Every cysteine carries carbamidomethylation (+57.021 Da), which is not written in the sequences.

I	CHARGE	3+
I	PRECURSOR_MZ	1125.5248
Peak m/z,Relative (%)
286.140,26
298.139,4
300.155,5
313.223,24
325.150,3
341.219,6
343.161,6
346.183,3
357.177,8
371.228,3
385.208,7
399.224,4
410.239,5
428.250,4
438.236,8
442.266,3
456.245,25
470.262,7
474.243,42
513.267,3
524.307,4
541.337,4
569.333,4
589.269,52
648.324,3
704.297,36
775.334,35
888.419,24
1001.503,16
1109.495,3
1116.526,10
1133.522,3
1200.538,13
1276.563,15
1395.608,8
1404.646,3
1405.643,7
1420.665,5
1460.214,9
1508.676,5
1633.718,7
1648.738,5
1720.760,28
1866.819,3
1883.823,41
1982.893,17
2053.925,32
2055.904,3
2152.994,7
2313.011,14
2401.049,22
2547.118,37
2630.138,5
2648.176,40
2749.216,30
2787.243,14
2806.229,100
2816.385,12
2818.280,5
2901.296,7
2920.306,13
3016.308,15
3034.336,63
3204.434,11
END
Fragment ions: 346.18 [y3 +GNR]; 474.24 [y4 +Q]; 589.27 [y5 +D]; 704.30 [y6 +N(deam)]; 775.33 [y7 +A]; 888.42 [y8 +I]; 1001.50 [y9 +I]; 1116.53 [y10 +D]; 1276.56 [y11 +C]; 1404.65 [y12 +K]; 1633.72 [y14 +ND]; 1720.76 [y15 +S]; 1883.82 [y16 +Y]; 1982.89 [y17 +V]; 2053.93 [y18 +A]; 2152.99 [y19 +V]; 2313.01 [y20 +C]; 1200.54 [y21^2+ +S]; 2547.12 [y22 +F]; 2648.18 [y23 +T]; 2749.22 [y24 +T]; 2806.23 [y25 +G]; 3034.34 [y27 +DL]; 3204.43 [y29 +GI]; 341.22 [b4]; 456.25 [b5 +D]; 569.33 [b6 +L]; 2901.30 [b27]; 2630.14 [y23-H2O]; 3016.31 [y27-H2O]; 1508.68 [y27-H2O^2+]; 438.24 [b5-H2O]; 313.22 [a4]; 428.25 [a5]; 541.34 [a6]; 286.14 [int GID]; 300.16 [int IAN(deam)]; 385.21 [int VGID]; 399.22 [int GIDL]
Leading candidate: AVGIDLGTTFSCVAVYSNDKCDIIAN(deam)DQGNR, 99%
PTMs: deamidation on N26
Chemical formula: C141H224N40O52S2
Calculated monoisotopic mass: 3373.5555 Da
Cleavages seen: 25 of 30
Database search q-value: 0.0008
Source protein: Hsp70-like protein (BJF96_g302, A0A2J8E5I6)
Position in protein: 7-37
Species: Verticillium dahliae
Precursor neutral mass: 3373.553 Da

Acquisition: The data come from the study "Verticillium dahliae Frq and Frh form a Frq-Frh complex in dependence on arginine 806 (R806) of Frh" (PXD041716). The analysed material came from Verticillium dahliae JR2. Experimental condition: strain: JR2; material: mycelium; medium: simulated xylem medium; time: 2 days; extract: GFP pull-down eluate. The enzyme used for digestion was trypsin. Instrument: Q Exactive HF. Fragments with a clear isotope pattern were recalculated as singly charged ions.